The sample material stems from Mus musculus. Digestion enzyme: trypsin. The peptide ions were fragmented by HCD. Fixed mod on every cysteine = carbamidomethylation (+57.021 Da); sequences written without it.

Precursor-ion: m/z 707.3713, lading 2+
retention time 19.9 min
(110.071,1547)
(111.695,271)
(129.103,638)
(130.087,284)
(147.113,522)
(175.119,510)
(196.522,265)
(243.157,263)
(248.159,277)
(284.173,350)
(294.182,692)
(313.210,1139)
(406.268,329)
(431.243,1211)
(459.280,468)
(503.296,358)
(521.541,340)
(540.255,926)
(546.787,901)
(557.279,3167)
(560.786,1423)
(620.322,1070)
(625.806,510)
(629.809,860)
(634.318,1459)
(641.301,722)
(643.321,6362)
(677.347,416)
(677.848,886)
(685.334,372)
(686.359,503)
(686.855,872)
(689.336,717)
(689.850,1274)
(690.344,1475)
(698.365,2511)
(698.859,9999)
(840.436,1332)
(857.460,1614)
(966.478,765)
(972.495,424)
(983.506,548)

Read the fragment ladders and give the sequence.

Since the precursor at m/z 707.3713 has charge 2+, its neutral mass is 1412.728 Da.

We read the y series from the C-terminus, starting from water plus a proton (19.018):
y1 147.113: +128.095 = K
y2 294.182: +147.069 = F
y3 431.243: +137.061 = H
y? 857.460: +426.217 = an unassigned stretch
y? 972.495: +115.035 = D
Step from the last y ion to MH+: 441.24 = an unassigned stretch

b ladder, read from the N-terminal end, beginning with a proton (1.007):
b2 313.210: +312.203 = maybe R + R
b4 557.279: +244.069 = a gap that may be D + E, or M(+15.99) + P (this step gives no order)
b5 685.334: +128.055 = Q
b? 983.506: +298.172 = an unassigned stretch
Whole peptide (MH+, less water) minus the last b ion: 412.22 = an unassigned stretch

b 313.210 plus y 972.495 differs from the neutral mass plus two protons by 129.04 = E

Sequence with mass gaps: <312.203>EDQ<298.172>HFK.

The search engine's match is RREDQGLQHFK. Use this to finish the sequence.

The gap of 312.203 is RR, calculated 312.202.
The gap of 298.172 is GLQ, calculated 298.164.
The whole peptide comes to 1412.727 Da, against 1412.728 measured.

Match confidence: near certain, 99%
Fragment annotation:
ion	m/z
imm H	110.071
y1-H2O	129.103
y1-NH3	130.087
y1	147.113
y2	294.182
b2	313.210
y3	431.243
b4-NH3	540.255
b4	557.279
b9^2	560.786
y10-H2O^2	620.322
b10-NH3^2	625.806
b10^2	634.318
b5	685.334
prec-H2O^2	698.365
prec-NH3^2	698.859
y7-NH3	840.436
y7	857.460
b8-NH3	966.478
y8	972.495
b8	983.506